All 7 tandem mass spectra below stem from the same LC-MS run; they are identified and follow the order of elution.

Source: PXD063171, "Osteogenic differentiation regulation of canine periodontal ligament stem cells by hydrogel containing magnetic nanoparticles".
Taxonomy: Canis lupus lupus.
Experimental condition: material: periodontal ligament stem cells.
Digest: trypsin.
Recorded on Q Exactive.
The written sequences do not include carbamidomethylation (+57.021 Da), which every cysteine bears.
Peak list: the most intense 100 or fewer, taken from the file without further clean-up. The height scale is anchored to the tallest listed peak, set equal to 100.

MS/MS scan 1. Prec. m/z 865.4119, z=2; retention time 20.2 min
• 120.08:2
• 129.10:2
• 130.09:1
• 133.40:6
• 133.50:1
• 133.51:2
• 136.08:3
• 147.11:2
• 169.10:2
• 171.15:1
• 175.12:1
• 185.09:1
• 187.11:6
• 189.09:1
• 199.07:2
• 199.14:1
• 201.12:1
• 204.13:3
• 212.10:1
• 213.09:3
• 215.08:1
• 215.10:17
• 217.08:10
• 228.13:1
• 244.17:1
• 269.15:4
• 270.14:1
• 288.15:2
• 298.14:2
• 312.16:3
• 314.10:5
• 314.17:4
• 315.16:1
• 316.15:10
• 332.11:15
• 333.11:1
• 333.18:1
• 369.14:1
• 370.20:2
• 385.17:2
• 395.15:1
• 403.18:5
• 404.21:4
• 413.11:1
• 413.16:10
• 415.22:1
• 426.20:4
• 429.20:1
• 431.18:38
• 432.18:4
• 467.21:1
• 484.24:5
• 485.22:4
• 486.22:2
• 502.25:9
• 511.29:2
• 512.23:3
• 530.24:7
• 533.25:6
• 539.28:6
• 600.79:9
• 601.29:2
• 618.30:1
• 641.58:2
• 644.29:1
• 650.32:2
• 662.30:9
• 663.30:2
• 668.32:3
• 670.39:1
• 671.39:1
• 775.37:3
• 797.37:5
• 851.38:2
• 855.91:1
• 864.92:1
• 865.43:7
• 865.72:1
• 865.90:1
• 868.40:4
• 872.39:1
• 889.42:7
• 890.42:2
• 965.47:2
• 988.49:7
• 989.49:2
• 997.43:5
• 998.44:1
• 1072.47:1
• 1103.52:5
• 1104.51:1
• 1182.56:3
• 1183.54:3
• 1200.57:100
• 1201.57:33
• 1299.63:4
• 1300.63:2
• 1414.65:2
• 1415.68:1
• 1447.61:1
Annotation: 147.11 y_1 +K, 204.13 y_2 +G, 333.18 y_3 +E, 404.21 y_4 +A, 533.25 y_5 +E, 662.30 y_6 +E, 775.37 y_7 +I, 889.42 y_8 +N, 988.49 y_9 +V, 1103.52 y_10 +D, 1200.57 y_11 +P, 600.79 y_11^2, 1299.63 y_12 +V, 650.32 y_12^2, 1414.65 y_13 +D, 215.10 b_2 +VD, 316.15 b_3 +T, 431.18 b_4 +D, 530.24 b_5 +V, 129.10 y_1-H2O, 130.09 y_1-NH3, 315.16 y_3-H2O, 644.29 y_6-H2O, 872.39 y_8-NH3, 1182.56 y_11-H2O, 1183.54 y_11-NH3, 298.14 b_3-H2O, 413.16 b_4-H2O, 512.23 b_5-H2O, 187.11 a_2, 288.15 a_3, 403.18 a_4, 502.25 a_5, 185.09 int(PD-CO), 189.09 int(DT-CO), 199.07 int(DT-H2O), 213.09 int(PD), 217.08 int(DT), 228.13 int(NI), 312.16 int(DVP), 314.10 int(DTD-H2O), 332.11 int(DTD), 426.20 int(PDVN), 486.22 int(NIEE), 539.28 int(PDVNI), 668.32 int(PDVNIE), 333.11 int(DTD) iso1, 432.18 b_4 iso1, 601.29 y_11^2 iso1, 663.30 y_6 iso1, 890.42 y_8 iso1, 989.49 y_9 iso1, 1104.51 y_10 iso1, 1201.57 y_11 iso1, 1300.63 y_12 iso1
Best hit: VDTDVPDVNIEEAEGK - 99%
Chemical formula: C72H116N18O31 | Mass error: +2.2 ppm | Backbone bonds with an ion: 14 of 15

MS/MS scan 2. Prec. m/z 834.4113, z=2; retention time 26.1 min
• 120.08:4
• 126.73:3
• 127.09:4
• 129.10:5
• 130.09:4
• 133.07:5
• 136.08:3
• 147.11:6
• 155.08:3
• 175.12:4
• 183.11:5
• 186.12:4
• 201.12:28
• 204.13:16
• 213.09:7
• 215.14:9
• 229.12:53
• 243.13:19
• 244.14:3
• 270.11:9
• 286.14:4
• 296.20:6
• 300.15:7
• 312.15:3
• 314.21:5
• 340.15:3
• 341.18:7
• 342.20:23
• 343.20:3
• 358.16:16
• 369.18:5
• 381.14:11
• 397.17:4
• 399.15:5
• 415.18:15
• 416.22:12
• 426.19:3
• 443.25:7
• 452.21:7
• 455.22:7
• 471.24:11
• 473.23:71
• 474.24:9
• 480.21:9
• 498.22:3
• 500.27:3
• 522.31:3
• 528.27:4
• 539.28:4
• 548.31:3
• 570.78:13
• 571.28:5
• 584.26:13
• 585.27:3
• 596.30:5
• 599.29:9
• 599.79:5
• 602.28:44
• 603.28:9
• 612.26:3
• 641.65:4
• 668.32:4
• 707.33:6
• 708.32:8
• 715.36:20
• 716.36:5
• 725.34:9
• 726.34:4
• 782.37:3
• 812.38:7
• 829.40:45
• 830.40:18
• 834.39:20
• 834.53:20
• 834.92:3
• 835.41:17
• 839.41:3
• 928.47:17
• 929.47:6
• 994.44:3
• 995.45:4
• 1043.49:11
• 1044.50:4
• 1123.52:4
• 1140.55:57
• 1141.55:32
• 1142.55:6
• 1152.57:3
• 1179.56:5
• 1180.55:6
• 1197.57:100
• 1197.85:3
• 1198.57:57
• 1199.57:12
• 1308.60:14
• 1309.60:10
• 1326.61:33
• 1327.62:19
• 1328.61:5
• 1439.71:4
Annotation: 147.11 y_1 +K, 204.13 y_2 +G, 416.22 y_4 +PD, 473.23 y_5 +G, 602.28 y_6 +E, 715.36 y_7 +I, 829.40 y_8 +N, 928.47 y_9 +V, 1043.49 y_10 +D, 1140.55 y_11 +P, 570.78 y_11^2, 1197.57 y_12 +G, 599.29 y_12^2, 1326.61 y_13 +E, 229.12 b_2 +LD, 342.20 b_3 +I, 471.24 b_4 +E, 528.27 b_5 +G, 839.41 b_8 +PDV, 129.10 y_1-H2O, 130.09 y_1-NH3, 186.12 y_2-H2O, 455.22 y_5-H2O, 584.26 y_6-H2O, 812.38 y_8-NH3, 1123.52 y_11-NH3, 1179.56 y_12-H2O, 1180.55 y_12-NH3, 1308.60 y_13-H2O, 201.12 a_2, 314.21 a_3, 443.25 a_4, 127.09 int(GP-CO), 155.08 int(GP), 213.09 int(PD), 215.14 int(IE-CO), 243.13 int(IE), 270.11 int(GPD), 300.15 int(IEG), 312.15 int(PDV), 340.15 int(DIE-H2O), 358.16 int(DIE), 369.18 int(GPDV), 399.15 int(EGPD), 415.18 int(DIEG), 539.28 int(PDVNI), 668.32 int(PDVNIE), 244.14 int(IE) iso1, 343.20 b_3 iso1, 474.24 y_5 iso1, 571.28 y_11^2 iso1, 585.27 y_6-H2O iso1, 599.79 y_12^2 iso1, 603.28 y_6 iso1, 716.36 y_7 iso1, 830.40 y_8 iso1, 929.47 y_9 iso1, 1044.50 y_10 iso1, 1141.55 y_11 iso1, 1142.55 y_11 iso2, 1198.57 y_12 iso1, 1199.57 y_12 iso2, 1309.60 y_13-H2O iso1, 1327.62 y_13 iso1, 1328.61 y_13 iso2
Best hit: LDIEGPDVNIEGPDGK - 99%
Chemical formula: C71H114N18O28 | Mass error: +1.8 ppm | Backbone bonds with an ion: 13 of 15

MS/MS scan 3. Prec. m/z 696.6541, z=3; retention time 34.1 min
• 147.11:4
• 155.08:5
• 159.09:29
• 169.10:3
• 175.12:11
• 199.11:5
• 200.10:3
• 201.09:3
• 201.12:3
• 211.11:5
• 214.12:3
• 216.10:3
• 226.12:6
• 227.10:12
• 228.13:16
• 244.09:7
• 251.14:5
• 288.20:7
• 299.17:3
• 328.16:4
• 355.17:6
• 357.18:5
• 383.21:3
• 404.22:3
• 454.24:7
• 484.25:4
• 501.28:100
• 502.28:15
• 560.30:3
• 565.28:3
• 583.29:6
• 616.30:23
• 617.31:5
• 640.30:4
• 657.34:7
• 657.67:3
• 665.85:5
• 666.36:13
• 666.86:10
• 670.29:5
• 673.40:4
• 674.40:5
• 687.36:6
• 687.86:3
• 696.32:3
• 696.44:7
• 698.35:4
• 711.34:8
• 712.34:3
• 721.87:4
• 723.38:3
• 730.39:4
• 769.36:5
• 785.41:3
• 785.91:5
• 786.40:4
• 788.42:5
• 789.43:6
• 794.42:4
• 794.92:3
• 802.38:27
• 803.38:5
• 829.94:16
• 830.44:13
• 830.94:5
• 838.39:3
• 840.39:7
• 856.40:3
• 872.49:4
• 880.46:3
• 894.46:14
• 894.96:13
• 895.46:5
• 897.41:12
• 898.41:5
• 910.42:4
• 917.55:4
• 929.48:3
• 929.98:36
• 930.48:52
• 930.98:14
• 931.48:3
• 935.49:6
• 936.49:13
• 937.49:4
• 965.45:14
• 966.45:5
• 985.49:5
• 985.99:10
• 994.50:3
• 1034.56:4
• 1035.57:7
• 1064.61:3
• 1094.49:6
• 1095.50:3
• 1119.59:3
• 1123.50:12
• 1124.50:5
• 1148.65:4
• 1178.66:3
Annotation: 175.12 y_1 +R, 404.22 y_3 +QT, 501.28 y_4 +P, 251.14 y_4^2, 616.30 y_5 +D, 802.38 y_6 +W, 965.45 y_7 +Y, 1094.49 y_8 +E, 169.10 b_2 +AP, 355.17 b_3 +W, 454.24 b_4 +V, 583.29 b_5 +E, 711.34 b_6 +Q, 840.39 b_7 +E, 897.41 b_8 +G, 1123.50 b_10 +PE, 484.25 y_4-NH3, 565.28 b_5-H2O, 1095.50 a_10, 357.18 int(VEQ), 383.21 int(PWV), 159.09 Imm-W, 502.28 y_4 iso1, 617.31 y_5 iso1, 712.34 b_6 iso1, 803.38 y_6 iso1, 898.41 b_8 iso1, 966.45 y_7 iso1, 1124.50 b_10 iso1
Best hit: APWVEQEGPEYWDPQTR - 99%
Chemical formula: C95H130N24O30 | Mass error: +1.0 ppm | Backbone bonds with an ion: 14 of 16

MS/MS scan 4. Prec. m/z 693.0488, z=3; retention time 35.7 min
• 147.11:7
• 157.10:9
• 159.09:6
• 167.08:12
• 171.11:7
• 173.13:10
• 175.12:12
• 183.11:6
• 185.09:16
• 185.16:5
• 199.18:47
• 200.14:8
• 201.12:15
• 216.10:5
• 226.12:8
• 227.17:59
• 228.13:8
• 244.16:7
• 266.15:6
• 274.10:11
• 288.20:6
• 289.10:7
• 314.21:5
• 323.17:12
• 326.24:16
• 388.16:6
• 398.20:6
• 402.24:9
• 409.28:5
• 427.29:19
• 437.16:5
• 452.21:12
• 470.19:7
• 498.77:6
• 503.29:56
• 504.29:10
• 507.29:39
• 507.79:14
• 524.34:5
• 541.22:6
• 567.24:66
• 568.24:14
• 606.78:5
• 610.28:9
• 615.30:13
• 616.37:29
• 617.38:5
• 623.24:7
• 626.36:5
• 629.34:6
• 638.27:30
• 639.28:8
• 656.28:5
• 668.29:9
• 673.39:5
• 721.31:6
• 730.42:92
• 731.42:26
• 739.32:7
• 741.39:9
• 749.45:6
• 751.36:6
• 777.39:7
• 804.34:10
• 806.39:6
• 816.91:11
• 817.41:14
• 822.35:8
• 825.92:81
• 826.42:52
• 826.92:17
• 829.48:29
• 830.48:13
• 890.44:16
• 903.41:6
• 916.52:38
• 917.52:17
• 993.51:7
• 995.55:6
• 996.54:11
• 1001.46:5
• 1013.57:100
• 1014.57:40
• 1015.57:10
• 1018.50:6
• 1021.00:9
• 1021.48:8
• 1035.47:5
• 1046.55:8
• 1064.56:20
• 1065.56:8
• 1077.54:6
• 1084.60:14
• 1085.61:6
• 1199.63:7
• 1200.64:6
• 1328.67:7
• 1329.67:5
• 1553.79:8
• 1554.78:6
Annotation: 175.12 y_1 +R, 288.20 y_2 +I, 402.24 y_3 +N, 503.29 y_4 +T, 616.37 y_5 +I, 730.42 y_6 +N, 829.48 y_7 +V, 916.52 y_8 +S, 1013.57 y_9 +P, 507.29 y_9^2, 1084.60 y_10 +A, 1199.63 y_11 +D, 1328.67 y_12 +E, 1553.79 y_14 +PQ, 825.92 y_15^2 +P, 227.17 b_2 +IL, 326.24 b_3 +V, 427.29 b_4 +T, 524.34 b_5 +P, 749.45 b_7 +PQ, 993.51 b_9 +ED, 1064.56 b_10 +A, 995.55 y_9-H2O, 996.54 y_9-NH3, 498.77 y_9-NH3^2, 816.91 y_15-H2O^2, 817.41 y_15-NH3^2, 409.28 b_4-H2O, 1046.55 b_10-H2O, 199.18 a_2, 157.10 int(PS-CO), 167.08 int(PS-H2O), 173.13 int(VT-CO), 183.11 int(VT-H2O), 185.09 int(PS), 200.14 int(NI-CO), 201.12 int(VT), 216.10 int(TN), 226.12 int(PQ), 228.13 int(NI), 314.21 int(LVT), 323.17 int(PPQ), 398.20 int(PSVN), 452.21 int(PPQE), 470.19 int(PQED), 541.22 int(PQEDA), 567.24 int(PPQED), 638.27 int(PPQEDA), 504.29 y_4 iso1, 507.79 y_9^2 iso1, 568.24 int(PPQED) iso1, 617.38 y_5 iso1, 639.28 int(PPQEDA) iso1, 731.42 y_6 iso1, 826.42 y_15^2 iso1, 826.92 y_15^2 iso2, 830.48 y_7 iso1, 917.52 y_8 iso1, 1014.57 y_9 iso1, 1015.57 y_9 iso2, 1065.56 b_10 iso1, 1085.61 y_10 iso1, 1200.64 y_11 iso1, 1329.67 y_12 iso1, 1554.78 y_14 iso1
Best hit: ILVTPPQEDAPSVNITNIR - 99%
Chemical formula: C91H153N25O30 | Mass error: +1.5 ppm | Backbone bonds with an ion: 16 of 18 | From protein: transketolase (TKT, A0A8P0P403)

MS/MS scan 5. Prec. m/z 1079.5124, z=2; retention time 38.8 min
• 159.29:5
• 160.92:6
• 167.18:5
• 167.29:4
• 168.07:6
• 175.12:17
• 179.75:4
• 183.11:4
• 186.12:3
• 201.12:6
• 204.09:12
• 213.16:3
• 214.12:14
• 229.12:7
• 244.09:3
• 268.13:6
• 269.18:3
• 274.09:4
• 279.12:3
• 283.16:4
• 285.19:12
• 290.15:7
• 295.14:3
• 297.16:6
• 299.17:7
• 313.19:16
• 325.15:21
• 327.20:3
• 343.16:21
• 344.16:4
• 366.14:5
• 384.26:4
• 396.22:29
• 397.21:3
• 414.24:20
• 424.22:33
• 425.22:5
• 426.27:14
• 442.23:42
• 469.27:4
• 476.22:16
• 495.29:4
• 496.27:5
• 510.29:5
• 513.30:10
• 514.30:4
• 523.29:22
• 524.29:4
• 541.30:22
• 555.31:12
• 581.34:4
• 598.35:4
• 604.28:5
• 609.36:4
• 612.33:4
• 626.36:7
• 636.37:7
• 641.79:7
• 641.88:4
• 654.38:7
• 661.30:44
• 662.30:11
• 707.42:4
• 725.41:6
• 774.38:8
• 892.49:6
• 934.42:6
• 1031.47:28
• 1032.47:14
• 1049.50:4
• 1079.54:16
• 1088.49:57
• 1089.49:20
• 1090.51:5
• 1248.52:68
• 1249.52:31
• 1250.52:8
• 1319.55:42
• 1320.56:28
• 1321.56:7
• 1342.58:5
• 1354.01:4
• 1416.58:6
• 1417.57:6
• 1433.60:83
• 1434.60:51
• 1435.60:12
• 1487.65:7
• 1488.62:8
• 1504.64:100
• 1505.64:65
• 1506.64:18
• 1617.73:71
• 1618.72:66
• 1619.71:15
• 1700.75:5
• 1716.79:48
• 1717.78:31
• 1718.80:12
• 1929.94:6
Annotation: 175.12 y_1 +R, 290.15 y_2 +D, 476.22 y_3 +W, 604.28 y_4 +Q, 661.30 y_5 +G, 774.38 y_6 +I, 934.42 y_7 +C, 1031.47 y_8 +P, 1088.49 y_9 +G, 1248.52 y_10 +C, 1319.55 y_11 +A, 1433.60 y_12 +N, 1504.64 y_13 +A, 1617.73 y_14 +L, 1716.79 y_15 +V, 229.12 b_2 +EV, 343.16 b_4 +GG, 442.23 b_5 +V, 541.30 b_6 +V, 654.38 b_7 +L, 725.41 b_8 +A, 1416.58 y_12-NH3, 268.13 b_3-H2O, 325.15 b_4-H2O, 424.22 b_5-H2O, 523.29 b_6-H2O, 636.37 b_7-H2O, 707.42 b_8-H2O, 892.49 b_10-H2O, 201.12 a_2, 414.24 a_5, 513.30 a_6, 213.16 int(VL), 214.12 int(VGG), 299.17 int(LAN), 313.19 int(VGGV), 344.16 b_4 iso1, 425.22 b_5-H2O iso1, 514.30 a_6 iso1, 524.29 b_6-H2O iso1, 662.30 y_5 iso1, 1032.47 y_8 iso1, 1089.49 y_9 iso1, 1090.51 y_9 iso2, 1249.52 y_10 iso1, 1250.52 y_10 iso2, 1320.56 y_11 iso1, 1321.56 y_11 iso2, 1417.57 y_12-NH3 iso1, 1434.60 y_12 iso1, 1435.60 y_12 iso2, 1505.64 y_13 iso1, 1506.64 y_13 iso2, 1618.72 y_14 iso1, 1619.71 y_14 iso2, 1717.78 y_15 iso1, 1718.80 y_15 iso2
Best hit: EVGGVVLANACGPCIGQWDR - 99%
Chemical formula: C91H144N28O29S2 | Mass error: +0.3 ppm | Backbone bonds with an ion: 17 of 19

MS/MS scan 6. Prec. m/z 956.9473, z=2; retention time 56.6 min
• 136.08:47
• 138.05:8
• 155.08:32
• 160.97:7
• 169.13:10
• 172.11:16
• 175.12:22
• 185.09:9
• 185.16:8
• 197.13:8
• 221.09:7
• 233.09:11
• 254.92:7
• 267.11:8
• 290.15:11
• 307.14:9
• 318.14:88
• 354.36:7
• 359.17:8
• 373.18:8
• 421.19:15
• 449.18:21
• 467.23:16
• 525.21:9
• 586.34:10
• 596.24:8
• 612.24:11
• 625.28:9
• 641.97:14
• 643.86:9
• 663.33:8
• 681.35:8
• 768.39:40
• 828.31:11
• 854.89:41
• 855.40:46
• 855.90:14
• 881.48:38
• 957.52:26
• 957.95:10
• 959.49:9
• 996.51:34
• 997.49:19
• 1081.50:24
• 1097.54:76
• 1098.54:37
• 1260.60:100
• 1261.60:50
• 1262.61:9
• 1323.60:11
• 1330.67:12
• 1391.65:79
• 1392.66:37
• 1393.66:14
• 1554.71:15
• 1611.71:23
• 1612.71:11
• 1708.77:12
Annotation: 175.12 y_1 +R, 467.23 y_3 +YE, 681.35 y_5 +TI, 768.39 y_6 +S, 881.48 y_7 +L, 996.51 y_8 +D, 1097.54 y_9 +T, 1260.60 y_10 +Y, 1391.65 y_11 +M, 1554.71 y_12 +Y, 1611.71 y_13 +G, 1708.77 y_14 +P, 854.89 y_14^2, 359.17 b_4, 155.08 int(PG), 221.09 int(GY), 318.14 int(PGY), 449.18 int(PGYM), 612.24 int(PGYMY), 136.08 Imm-Y, 855.40 y_14^2 iso1, 855.90 y_14^2 iso2, 1098.54 y_9 iso1, 1261.60 y_10 iso1, 1262.61 y_10 iso2, 1392.66 y_11 iso1, 1393.66 y_11 iso2, 1612.71 y_13 iso1
Best hit: GFPGYMYTDLSTIYER - 99%
Chemical formula: C88H125N19O27S | Mass error: +4.6 ppm | Backbone bonds with an ion: 12 of 15 | From protein: Vacuolar proton pump subunit B (ATP6V1B2, A0A8C0PWY1)

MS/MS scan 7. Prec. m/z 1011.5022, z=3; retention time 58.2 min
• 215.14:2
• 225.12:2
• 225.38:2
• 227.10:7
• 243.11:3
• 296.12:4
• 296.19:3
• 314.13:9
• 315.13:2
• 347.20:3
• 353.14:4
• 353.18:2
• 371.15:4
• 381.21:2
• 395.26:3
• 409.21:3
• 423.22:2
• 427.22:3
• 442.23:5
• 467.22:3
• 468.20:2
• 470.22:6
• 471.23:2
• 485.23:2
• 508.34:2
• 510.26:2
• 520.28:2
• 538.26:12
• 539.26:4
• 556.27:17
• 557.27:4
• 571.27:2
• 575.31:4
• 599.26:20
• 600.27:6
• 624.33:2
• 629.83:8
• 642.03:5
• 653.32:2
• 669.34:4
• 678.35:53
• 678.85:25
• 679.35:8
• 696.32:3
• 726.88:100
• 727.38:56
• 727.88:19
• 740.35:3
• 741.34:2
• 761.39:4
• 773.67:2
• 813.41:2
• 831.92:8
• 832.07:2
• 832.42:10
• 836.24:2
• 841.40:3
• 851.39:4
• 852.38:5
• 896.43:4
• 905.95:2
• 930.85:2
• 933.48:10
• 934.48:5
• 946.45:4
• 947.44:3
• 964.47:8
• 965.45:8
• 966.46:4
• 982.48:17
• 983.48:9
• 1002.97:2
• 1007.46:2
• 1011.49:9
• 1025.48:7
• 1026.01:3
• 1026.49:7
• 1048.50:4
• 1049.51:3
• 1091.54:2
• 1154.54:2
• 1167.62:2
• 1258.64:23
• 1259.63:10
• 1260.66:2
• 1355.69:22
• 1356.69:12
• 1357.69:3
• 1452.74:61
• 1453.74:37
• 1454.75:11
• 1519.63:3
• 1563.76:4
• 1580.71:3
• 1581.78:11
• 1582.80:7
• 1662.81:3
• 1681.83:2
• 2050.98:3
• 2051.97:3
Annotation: 347.20 y_3 +ATR, 575.31 y_5 +VE, 761.39 y_6 +W, 832.42 y_7 +A, 933.48 y_8 +T, 1048.50 y_9 +D, 1258.64 y_11 +PL, 629.83 y_11^2, 1355.69 y_12 +P, 678.35 y_12^2, 1452.74 y_13 +P, 726.88 y_13^2, 1581.78 y_14 +E, 2050.98 y_19, 1026.01 y_19^2, 485.23 b_4, 556.27 b_5 +A, 653.32 b_6 +P, 982.48 b_9 +DTI, 669.34 y_12-H2O^2, 1563.76 y_14-H2O, 831.92 y_15-H2O^2, 225.12 b_2-H2O, 353.18 b_3-H2O, 467.22 b_4-H2O, 468.20 b_4-NH3, 538.26 b_5-H2O, 851.39 b_8-H2O, 964.47 b_9-H2O, 965.45 b_9-NH3, 215.14 a_2, 1011.49 parent^3, 227.10 int(PE), 243.11 int(QN), 296.12 int(PDT-H2O), 314.13 int(PDT), 371.15 int(PESG), 423.22 int(VEPP), 470.22 int(PESGV), 520.28 int(PPPLD), 599.26 int(PESGVE), 471.23 int(PESGV) iso1, 539.26 b_5-H2O iso1, 557.27 b_5 iso1, 600.27 int(PESGVE) iso1, 678.85 y_12^2 iso1, 679.35 y_12^2 iso2, 727.38 y_13^2 iso1, 727.88 y_13^2 iso2, 934.48 y_8 iso1, 966.46 b_9-NH3 iso1, 983.48 b_9 iso1, 1049.51 y_9 iso1, 1259.63 y_11 iso1, 1356.69 y_12 iso1, 1357.69 y_12 iso2, 1453.74 y_13 iso1, 1454.75 y_13 iso2, 1582.80 y_14 iso1, 2051.97 y_19 iso1
Best hit: ELQNAPDTIPESGVEPPPLDTAWVEATR - 99%
Chemical formula: C133H206N34O47 | Mass error: +2.4 ppm | Backbone bonds with an ion: 14 of 27